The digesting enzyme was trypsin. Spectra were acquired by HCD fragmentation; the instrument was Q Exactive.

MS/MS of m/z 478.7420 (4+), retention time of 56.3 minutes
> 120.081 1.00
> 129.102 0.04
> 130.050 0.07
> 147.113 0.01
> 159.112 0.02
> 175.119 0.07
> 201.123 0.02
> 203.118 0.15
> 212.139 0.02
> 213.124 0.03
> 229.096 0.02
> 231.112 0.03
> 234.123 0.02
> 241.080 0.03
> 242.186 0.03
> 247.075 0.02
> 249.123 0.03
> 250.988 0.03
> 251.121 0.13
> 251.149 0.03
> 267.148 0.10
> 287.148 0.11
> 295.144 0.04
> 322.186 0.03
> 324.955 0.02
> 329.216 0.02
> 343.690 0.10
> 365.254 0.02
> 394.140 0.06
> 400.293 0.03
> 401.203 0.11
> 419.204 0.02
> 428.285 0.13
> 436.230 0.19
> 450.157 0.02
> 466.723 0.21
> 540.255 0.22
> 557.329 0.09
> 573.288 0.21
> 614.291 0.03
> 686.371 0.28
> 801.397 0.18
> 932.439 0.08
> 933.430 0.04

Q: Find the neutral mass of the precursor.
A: In daltons, 1910.939, from (m/z − 1.00728) × 4.

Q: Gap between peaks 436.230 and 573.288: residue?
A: With a residue mass of 137.059, histidine (H) matches the gap of 137.058.

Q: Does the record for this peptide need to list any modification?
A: The answer is no.

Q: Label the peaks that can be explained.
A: imm F at 120.081 | b6 at 686.371 | y8²⁺ at 540.255 | y7²⁺ at 466.723 | y4 at 573.288 | y3 at 436.230 | y6 at 801.397 | b4 at 428.285 | y4²⁺ at 287.148 | y6²⁺ at 401.203 | b6²⁺ at 343.690 | internal FF-CO at 267.148 | b5 at 557.329 | y7 at 932.439 | y1 at 175.119 | internal FMD at 394.140 | internal FF at 295.144 | b2 at 242.186 | a4 at 400.293 | y2 at 322.186 | internal LH at 251.149 | b3 at 329.216 | internal LS at 201.123 | y3-NH3 at 419.204 | internal MD at 247.075

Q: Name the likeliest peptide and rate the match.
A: KLSVEEFFMDLHNFR
Confidence: 99%
Not ruled out: n/a

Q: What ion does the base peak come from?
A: At m/z 120.081 the ion is imm F, which denotes the immonium ion of phenylalanine.

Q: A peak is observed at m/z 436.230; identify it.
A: The annotation at m/z 436.230 is y3, which stands for the last 3 residues (NFR), charge 1+.

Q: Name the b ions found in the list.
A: b2, b3, b4, b5 and b6.